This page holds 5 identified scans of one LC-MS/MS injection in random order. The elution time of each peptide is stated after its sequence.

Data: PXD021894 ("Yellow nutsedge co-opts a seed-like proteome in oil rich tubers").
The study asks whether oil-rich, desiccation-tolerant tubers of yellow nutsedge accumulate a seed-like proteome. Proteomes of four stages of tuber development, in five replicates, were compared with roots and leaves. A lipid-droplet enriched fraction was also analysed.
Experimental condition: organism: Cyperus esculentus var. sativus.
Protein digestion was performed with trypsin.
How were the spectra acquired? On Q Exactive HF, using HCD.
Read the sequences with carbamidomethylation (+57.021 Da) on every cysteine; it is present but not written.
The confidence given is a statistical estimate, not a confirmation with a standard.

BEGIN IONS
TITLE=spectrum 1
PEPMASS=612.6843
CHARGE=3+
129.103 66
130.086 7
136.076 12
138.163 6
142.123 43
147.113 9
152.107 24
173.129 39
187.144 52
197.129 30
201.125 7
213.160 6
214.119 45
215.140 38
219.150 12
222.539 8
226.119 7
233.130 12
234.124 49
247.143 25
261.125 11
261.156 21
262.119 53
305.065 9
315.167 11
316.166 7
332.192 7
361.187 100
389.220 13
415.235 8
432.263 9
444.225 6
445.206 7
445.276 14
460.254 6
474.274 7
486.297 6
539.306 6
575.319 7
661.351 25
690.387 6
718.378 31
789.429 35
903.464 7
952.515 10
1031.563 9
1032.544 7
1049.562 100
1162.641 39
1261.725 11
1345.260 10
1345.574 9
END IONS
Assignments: y1+ 147.11; y2+ 261.16; y3+ 332.19; y4+ 445.28; y6+ 661.35; y8+ 952.52; y9+ 1049.56; y10+ 1162.64; y11+ 1261.73; b2+ 215.14; b5+ 575.32; y1-H2O+ 129.10; y1-NH3+ 130.09; y3-NH3+ 315.17; y9-H2O+ 1031.56; y9-NH3+ 1032.54; b2-H2O+ 197.13; a2+ 187.14; int. VNF 361.19; int. PYK 389.22; int. VNFV 460.25; int. NFVL 474.27; int. PYKSEI 718.38; immonium Y 136.08
Peptide matches:
#1 LTVNFVLPYKSEIANK, almost certain, 99%
Recorded at 46.8 min

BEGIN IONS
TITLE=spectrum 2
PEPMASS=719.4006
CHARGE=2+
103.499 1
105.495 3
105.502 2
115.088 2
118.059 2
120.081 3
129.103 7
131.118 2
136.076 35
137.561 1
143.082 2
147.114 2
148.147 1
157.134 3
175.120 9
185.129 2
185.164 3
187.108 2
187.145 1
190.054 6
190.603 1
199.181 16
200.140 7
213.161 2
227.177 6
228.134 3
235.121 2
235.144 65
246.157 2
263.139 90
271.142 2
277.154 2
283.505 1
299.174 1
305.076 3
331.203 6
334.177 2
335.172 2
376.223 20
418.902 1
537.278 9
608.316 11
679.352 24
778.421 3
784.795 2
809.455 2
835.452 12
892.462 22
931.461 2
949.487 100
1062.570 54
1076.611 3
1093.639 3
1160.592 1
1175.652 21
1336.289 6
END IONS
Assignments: y1+ 175.12; y2+ 246.16; y5+ 537.28; y6+ 608.32; y7+ 679.35; y8+ 778.42; y10+ 892.46; y11+ 949.49; y12+ 1062.57; y13+ 1175.65; b2+ 263.14; b3+ 376.22; a2+ 235.14; int. AA-CO 115.09; int. AA 143.08; int. VI-CO 185.16; int. IL-CO 199.18; int. VI 213.16; int. IL 227.18; int. LGG 228.13; int. GGGV 271.14; int. GVAA 299.17; immonium Y 136.08
Peptide matches:
#1 YVILGGGVAAGYAAR, almost certain, 99%
Recorded at 40.8 min

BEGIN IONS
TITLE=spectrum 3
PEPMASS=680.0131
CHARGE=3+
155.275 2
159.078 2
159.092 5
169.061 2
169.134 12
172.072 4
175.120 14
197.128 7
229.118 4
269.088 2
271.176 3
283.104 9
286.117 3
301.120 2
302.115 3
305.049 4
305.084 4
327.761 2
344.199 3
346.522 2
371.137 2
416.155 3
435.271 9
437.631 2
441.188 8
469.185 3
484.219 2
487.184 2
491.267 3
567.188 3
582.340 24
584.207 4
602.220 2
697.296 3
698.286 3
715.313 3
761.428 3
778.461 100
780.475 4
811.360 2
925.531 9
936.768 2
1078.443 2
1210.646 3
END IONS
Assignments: y1+ 175.12; y3+ 435.27; y4+ 582.34; y6+ 778.46; y7+ 925.53; y10+ 1210.65; b3+ 301.12; b5+ 602.22; b6+ 715.31; y2-NH3+ 271.18; y6-NH3+ 761.43; b2-H2O+ 169.06; b3-H2O+ 283.10; b4-H2O+ 469.19; b5-H2O+ 584.21; b6-H2O+ 697.30; b6-NH3+ 698.29; b7-NH3+ 811.36; a2+ 159.08; int. PV-CO 169.13; int. GN 172.07; int. PV 197.13; int. DL 229.12; int. GNN 286.12; int. WD 302.12; int. FPV 344.20; int. NWD 416.16; int. FPVF 491.27; immonium W 159.09
Peptide matches:
#1 EGNWDLLGNNFPVFFIR, almost certain, 99%
Recorded at 83.1 min

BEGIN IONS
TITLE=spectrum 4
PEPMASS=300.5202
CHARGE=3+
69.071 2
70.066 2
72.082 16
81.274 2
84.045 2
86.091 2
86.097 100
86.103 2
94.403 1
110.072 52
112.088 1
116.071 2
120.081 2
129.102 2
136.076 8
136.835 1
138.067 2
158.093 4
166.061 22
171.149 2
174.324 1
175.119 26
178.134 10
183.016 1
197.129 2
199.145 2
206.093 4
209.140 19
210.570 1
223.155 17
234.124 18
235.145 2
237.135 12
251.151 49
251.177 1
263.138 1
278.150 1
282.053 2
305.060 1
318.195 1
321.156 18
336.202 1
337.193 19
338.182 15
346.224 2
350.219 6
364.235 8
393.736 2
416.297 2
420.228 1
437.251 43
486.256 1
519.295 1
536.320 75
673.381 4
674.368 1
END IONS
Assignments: y1+ 175.12; y2+ 338.18; y3+ 437.25; y4+ 536.32; y5+ 673.38; y5++ 337.19; y6++ 393.74; b3+ 364.24; y1-NH3+ 158.09; y2-NH3+ 321.16; y3-NH3+ 420.23; y4-NH3+ 519.30; b3-H2O+ 346.22; int. VV-CO 171.15; int. VV 199.15; int. HV-CO 209.14; int. LH-CO 223.16; int. VY-CO 235.15; int. HV 237.14; int. LH 251.15; int. VY 263.14; int. HVV 336.20; int. LHV 350.22; immonium V 72.08; immonium L/I 86.10; immonium H 110.07; immonium R-NH3 112.09; immonium Y 136.08
Peptide matches:
#1 LLHVVYR, almost certain, 99%
Recorded at 19.4 min

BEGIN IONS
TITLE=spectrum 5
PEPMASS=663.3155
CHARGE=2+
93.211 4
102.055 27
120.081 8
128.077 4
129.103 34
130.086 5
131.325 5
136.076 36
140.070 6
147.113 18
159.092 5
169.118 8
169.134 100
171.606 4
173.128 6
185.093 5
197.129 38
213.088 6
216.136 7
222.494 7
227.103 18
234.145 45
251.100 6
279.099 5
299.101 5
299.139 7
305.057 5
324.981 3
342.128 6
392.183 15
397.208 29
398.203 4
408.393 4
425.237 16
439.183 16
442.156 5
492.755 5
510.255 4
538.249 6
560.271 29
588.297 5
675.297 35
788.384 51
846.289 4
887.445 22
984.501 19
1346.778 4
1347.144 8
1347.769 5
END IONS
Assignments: y1+ 147.11; y2+ 234.15; y3+ 397.21; y4+ 560.27; y5+ 675.30; y6+ 788.38; y7+ 887.45; y8+ 984.50; y8++ 492.76; b2+ 213.09; b3+ 342.13; b4+ 439.18; b5+ 538.25; y1-H2O+ 129.10; y1-NH3+ 130.09; y2-H2O+ 216.14; a2+ 185.09; a5+ 510.26; int. PV-CO 169.13; int. PV 197.13; int. EP 227.10; int. YS 251.10; int. DY 279.10; int. IDY 392.18; int. PVID 425.24; immonium E 102.06; immonium Y 136.08
Peptide matches:
#1 (-17.03)-QTEPVIDYYSK, almost certain, 99%
Recorded at 49.1 min